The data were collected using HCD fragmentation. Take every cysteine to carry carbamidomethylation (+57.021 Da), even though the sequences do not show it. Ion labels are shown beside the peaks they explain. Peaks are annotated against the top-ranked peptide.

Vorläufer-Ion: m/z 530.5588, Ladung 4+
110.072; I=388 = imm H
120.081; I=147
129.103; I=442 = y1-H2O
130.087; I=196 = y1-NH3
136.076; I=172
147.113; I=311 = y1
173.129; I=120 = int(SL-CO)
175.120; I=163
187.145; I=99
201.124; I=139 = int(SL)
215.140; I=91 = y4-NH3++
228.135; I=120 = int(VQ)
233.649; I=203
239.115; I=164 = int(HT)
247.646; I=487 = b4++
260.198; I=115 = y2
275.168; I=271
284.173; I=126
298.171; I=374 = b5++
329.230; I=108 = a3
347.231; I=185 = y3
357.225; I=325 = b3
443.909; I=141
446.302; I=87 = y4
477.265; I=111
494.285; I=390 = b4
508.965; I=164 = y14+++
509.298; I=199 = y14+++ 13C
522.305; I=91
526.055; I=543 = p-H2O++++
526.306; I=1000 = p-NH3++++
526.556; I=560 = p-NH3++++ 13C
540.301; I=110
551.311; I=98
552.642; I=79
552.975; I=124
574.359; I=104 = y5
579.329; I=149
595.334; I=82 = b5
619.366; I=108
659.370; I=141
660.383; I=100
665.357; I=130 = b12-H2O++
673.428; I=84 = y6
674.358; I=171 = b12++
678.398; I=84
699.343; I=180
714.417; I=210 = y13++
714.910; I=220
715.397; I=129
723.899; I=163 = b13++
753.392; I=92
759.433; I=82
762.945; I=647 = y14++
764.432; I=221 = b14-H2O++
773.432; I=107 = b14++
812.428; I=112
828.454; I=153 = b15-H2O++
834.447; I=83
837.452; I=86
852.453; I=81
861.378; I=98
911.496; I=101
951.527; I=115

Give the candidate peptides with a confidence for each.
RSLHTPSLRPSDVVQVSLK [secure]

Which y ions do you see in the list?
y1, y2, y3, y4, y5, y6, y13 and y14.

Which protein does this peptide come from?
Protein-glutamine gamma-glutamyltransferase 5 (TGM5, O43548), residues 492 to 510.

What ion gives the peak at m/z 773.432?
It is b14++ at m/z 773.432: the first 14 residues (RSLHTPSLRPSDVV), charge 2+.

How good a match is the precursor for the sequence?
Error +7.1 ppm vs. calculated m/z 530.5550.